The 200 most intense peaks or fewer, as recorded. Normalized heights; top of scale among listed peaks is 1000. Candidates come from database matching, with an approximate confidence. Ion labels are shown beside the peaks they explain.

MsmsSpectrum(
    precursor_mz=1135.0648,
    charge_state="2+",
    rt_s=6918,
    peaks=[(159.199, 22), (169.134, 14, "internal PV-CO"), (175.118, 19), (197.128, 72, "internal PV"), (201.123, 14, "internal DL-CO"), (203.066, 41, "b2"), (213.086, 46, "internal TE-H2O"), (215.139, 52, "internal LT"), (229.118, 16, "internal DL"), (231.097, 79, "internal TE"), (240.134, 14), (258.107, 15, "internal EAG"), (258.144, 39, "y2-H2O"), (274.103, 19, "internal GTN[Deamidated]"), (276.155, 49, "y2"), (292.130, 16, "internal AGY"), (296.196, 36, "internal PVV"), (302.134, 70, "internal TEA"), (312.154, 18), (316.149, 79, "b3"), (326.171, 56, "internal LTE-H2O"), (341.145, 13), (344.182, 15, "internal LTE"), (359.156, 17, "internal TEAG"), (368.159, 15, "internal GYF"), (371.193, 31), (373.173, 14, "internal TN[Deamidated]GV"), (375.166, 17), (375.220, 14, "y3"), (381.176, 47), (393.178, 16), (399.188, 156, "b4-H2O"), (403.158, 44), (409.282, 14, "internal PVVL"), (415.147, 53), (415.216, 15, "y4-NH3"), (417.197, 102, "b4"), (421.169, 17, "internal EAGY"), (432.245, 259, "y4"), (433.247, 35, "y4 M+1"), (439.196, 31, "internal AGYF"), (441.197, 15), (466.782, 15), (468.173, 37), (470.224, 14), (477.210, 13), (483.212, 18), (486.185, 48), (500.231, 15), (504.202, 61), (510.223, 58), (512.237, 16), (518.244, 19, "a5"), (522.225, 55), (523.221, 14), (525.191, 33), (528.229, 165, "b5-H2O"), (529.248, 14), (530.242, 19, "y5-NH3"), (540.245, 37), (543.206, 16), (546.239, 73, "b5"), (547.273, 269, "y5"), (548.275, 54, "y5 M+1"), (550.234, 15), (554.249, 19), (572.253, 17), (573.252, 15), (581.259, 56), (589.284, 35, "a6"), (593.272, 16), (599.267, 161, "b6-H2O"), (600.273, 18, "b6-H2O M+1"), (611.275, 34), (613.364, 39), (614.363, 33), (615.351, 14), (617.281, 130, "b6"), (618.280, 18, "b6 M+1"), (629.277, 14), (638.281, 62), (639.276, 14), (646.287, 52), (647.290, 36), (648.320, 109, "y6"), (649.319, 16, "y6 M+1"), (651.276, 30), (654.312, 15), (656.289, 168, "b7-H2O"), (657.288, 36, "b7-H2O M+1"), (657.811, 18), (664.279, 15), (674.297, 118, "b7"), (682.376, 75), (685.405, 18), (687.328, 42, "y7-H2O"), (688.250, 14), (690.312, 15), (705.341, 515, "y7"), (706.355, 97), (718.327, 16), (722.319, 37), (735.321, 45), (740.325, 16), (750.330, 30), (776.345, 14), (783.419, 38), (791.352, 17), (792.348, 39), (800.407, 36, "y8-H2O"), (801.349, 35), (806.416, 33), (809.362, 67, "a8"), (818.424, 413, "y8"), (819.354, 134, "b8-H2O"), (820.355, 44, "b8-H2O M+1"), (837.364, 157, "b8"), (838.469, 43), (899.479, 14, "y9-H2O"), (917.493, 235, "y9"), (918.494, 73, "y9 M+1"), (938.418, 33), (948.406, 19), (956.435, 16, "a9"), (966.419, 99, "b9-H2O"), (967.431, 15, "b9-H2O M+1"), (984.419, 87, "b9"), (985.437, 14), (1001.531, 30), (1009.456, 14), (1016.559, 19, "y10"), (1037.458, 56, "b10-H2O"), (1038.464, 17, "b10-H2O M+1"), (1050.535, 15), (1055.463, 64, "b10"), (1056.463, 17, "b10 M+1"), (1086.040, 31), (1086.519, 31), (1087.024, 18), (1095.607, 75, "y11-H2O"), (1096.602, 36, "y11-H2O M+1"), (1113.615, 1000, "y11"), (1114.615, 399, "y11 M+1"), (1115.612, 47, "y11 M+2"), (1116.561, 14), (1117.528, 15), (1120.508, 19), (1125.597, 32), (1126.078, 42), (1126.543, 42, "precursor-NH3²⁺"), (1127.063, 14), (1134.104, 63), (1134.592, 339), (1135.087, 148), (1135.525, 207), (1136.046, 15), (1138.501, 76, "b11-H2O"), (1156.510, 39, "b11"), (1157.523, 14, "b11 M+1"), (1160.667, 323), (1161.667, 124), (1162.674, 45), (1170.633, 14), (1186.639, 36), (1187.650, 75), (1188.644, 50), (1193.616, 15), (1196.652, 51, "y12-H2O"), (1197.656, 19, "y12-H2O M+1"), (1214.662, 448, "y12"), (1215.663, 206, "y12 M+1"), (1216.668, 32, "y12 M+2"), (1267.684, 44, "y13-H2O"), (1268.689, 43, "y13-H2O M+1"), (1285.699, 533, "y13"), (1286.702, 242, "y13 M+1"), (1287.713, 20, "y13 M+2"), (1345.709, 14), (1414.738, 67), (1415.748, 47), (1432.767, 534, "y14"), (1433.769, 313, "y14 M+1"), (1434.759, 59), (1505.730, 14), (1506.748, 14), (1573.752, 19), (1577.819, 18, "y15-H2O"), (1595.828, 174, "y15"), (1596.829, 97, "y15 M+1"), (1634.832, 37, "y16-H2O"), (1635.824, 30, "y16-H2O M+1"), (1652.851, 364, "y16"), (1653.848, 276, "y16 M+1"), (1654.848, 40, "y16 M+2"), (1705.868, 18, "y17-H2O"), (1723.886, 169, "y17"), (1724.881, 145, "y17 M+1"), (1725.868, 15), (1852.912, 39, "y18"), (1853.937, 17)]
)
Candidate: SDLTEAGYFATPVVLGTN[Deamidated]GVEK
Conf.: 99%
Molecular formula: C101H157N23O36 | Calculated mass: 2268.1162 Da | Protein: Malate dehydrogenase (NEMVEDRAFT_v1g248519, A7T1J0) | Protein positions: 285-306 | Residues whose order the peaks leave open: S1-D2, E21-K22

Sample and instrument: Species: Nematostella vectensis. Proteolysis: trypsin. MS2 spectra: HCD, acquired on Q Exactive.